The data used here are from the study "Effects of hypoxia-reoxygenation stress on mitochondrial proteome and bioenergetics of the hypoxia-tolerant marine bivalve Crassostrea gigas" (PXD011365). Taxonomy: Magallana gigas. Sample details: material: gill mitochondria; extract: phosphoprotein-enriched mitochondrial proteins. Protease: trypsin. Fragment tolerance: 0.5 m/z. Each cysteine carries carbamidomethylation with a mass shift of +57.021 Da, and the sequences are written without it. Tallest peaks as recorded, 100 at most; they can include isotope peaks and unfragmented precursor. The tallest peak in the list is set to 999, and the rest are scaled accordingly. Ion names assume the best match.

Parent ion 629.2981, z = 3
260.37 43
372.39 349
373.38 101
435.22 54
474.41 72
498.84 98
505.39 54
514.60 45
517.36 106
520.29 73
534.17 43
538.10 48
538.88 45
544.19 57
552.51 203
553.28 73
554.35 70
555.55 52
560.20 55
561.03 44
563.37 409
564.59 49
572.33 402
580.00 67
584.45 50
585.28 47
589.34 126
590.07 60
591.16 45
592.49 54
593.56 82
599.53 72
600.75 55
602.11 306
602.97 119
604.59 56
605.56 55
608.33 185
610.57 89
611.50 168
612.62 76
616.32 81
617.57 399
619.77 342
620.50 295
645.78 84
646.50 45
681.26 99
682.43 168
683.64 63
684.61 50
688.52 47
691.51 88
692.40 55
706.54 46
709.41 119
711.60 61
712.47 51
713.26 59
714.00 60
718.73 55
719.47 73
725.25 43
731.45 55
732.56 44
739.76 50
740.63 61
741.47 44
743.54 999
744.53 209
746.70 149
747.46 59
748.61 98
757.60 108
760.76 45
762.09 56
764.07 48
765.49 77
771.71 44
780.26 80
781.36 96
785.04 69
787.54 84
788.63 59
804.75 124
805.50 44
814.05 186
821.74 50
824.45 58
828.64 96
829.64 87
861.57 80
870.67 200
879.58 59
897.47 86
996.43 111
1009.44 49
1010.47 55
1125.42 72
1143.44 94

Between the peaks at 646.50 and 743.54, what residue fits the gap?
Spacing 97.04 -> proline (P), residue mass 97.05.

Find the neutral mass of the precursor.
Evaluating 3 × (m/z − 1.00728) gives 1884.872 Da.

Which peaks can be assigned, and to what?
743.54 (y(6)) | 563.37 (b(10)-H2O^2+) | 572.33 (b(10)^2+) | 372.39 (y(6)^2+) | 744.53 (y(6) isotope) | 870.67 (b(15)^2+ or y(15)-H2O^2+) | 814.05 (b(14)^2+) | 682.43 (y(12)-H2O^2+) | 589.34 (y(10)^2+) | 709.41 (b(6)) | 996.43 (b(9)) | 757.60 (b(13)^2+) | 748.61 (b(13)-H2O^2+) | 498.84 (b(9)^2+) | 1143.44 (b(10)) | 691.51 (y(12)^2+ or b(6)-H2O) | 861.57 (b(15)-H2O^2+) | 474.41 (y(8)^2+) | 879.58 (y(15)^2+) | 824.45 (b(7)) | 505.39 (b(4)) | 646.50 (y(5)) | 260.37 (y(2))

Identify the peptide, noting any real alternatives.
QQTFGFDDGM(+15.99)PCILLK, confident, 99%

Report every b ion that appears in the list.
b4, b6, b7, b9, b10, b13 and b14.

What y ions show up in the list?
y2, y5, y6, y8, y10 and y15.

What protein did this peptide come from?
Putative sodium/potassium-transporting ATPase subunit beta-2 (CGI_10028508, K1R7J6), residues 182 to 197; it is shared, with other genes numbering 3.

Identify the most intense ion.
mz=743.54; ion=y(6); description=the last 6 residues (PCILLK), charge 1+